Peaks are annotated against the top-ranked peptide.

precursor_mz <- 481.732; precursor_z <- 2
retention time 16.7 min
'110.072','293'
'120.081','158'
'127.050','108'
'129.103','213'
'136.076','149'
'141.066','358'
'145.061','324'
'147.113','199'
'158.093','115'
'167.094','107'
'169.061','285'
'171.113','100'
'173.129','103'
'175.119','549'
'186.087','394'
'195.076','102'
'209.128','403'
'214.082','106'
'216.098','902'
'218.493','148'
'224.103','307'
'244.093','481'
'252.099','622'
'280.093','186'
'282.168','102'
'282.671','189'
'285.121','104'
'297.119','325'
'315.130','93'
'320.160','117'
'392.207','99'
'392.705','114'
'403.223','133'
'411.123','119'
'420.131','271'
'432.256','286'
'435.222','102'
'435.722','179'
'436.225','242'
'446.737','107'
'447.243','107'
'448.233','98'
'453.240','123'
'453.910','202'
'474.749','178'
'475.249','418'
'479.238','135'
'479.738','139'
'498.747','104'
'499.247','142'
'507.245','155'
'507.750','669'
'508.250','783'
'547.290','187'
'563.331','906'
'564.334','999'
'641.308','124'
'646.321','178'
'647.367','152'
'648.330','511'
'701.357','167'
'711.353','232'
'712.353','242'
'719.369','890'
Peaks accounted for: y1+ +R = 175.119, y4+ +VAS = 432.256, y5+ +D = 547.290, y6+ +T = 648.330, y7+ +A = 719.369, b2+ +D[Carbamidomethyl]A = 244.093, b3+ +A = 315.130, y1-NH3+ = 158.093, y7-H2O+ = 701.357, b3-H2O+ = 297.119, a1+ = 145.061, a2+ = 216.098
ID: D[Carbamidomethyl]AATDVASR
How sure: 0.45
Close rivals: [Carbamidomethyl]-DAATDVASR 0.20; something else 0.35
Same sequence; the site is what is uncertain.
Observed mass: 961.449 Da

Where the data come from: Material from Homo sapiens was analysed. Digestion protease: trypsin. Instrument: Q Exactive; fragmentation: HCD.